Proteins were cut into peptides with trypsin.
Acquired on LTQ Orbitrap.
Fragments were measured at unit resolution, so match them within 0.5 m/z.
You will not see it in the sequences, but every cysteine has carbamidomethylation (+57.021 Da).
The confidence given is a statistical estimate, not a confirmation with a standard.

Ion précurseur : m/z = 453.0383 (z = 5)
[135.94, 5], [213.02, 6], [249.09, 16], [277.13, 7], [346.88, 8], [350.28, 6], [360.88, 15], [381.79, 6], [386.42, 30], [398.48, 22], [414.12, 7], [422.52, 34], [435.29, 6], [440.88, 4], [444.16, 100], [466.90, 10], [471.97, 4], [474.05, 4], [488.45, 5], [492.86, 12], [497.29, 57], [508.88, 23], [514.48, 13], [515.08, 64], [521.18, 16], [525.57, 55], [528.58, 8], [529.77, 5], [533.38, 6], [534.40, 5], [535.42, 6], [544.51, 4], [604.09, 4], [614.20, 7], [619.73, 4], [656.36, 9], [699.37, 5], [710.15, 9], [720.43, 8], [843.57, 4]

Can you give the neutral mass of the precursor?
2260.155 Da [(m/z − 1.00728) × 5].

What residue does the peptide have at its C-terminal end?
Lysine, written K.

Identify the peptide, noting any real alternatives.
YLKEGEPDHHIVPNVEKEK
Confidence: 98%

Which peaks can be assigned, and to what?
249.09 is a2 | 277.13 is b2 | 360.88 is b6^2 | 398.48 is y10^3 | 422.52 is y7^2 | 444.16 is y11^3 | 466.90 is b8^2 | 471.97 is y8^2 | 508.88 is y13-H2O^3 | 515.08 is y13^3 | 528.58 is y9^2 | 533.38 is y4 | 535.42 is b9^2 | 604.09 is b10^2 | 656.36 is y11-H2O^2 or y17-H2O^3 | 710.15 is b12^2 | 720.43 is b6 | 843.57 is y7

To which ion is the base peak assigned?
The ion y11^3 accounts for m/z 444.16: the last 11 residues (HHIVPNVEKEK), charge 3+.

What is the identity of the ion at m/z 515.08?
Ion: y13^3. m/z: 515.08. Corresponds to the last 13 residues (PDHHIVPNVEKEK), charge 3+.

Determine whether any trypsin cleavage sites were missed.
Missed sites: 2, after K3 and K17.